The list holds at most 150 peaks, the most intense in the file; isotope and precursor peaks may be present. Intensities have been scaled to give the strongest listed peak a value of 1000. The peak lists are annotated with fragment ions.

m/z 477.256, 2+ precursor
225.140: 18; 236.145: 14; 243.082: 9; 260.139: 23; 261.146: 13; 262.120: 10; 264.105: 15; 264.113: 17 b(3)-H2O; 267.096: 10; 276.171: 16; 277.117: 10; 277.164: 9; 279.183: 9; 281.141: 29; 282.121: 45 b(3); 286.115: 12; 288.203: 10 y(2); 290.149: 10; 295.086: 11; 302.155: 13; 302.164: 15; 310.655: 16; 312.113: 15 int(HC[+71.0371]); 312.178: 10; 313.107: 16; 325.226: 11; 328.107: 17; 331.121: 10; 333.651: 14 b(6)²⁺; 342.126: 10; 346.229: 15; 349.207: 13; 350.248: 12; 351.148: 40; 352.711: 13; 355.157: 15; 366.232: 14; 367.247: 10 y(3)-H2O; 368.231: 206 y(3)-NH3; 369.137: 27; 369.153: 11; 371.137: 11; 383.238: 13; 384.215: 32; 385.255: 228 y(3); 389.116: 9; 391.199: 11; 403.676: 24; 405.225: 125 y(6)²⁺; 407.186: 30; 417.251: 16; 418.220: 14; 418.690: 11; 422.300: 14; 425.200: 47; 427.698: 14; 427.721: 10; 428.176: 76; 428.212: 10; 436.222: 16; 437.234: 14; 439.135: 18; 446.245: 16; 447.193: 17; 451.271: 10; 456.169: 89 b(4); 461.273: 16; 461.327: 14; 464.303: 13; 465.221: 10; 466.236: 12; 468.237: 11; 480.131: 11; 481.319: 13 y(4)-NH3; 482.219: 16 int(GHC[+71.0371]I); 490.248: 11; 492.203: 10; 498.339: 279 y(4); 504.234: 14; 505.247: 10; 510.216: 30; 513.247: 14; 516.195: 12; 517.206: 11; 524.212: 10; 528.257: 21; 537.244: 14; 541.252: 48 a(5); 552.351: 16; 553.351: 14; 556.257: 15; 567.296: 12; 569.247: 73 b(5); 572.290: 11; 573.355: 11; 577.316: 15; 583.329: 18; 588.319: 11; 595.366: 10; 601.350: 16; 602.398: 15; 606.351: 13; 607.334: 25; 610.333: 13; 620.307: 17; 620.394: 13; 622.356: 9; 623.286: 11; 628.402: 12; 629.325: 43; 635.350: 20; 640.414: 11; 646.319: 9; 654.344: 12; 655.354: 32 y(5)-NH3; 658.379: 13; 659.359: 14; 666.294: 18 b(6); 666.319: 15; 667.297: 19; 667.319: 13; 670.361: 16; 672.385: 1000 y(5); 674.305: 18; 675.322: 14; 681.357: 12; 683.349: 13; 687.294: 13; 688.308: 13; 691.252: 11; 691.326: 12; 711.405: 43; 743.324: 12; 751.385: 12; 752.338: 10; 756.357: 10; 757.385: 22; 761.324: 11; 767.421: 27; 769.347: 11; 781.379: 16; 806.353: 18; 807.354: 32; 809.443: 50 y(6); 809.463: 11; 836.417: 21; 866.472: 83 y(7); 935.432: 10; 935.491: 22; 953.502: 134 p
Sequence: SGHC[+71.0371]IPLR - 99%
Formula: C40H68N14O11S
Monoisotopic mass: 952.4913 Da
Matched intensity: 55%
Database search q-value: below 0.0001
Source protein: Prolow-density lipoprotein receptor-related protein 1 (LRP1, Q07954)
Position in protein: 3622-3629
Neutral mass: 952.497 Da
Stretches of unproven order: L7-R8

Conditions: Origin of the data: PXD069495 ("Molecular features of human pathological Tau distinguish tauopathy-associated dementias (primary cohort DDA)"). Organism(s): Homo sapiens. Sample details: material: cerebral cortex; clinical group: chronic traumatic encephalopathy; extract: sarkosyl-insoluble fraction. Peptides were produced with trypsin as the protease. Mass spectrometer used: timsTOF Pro.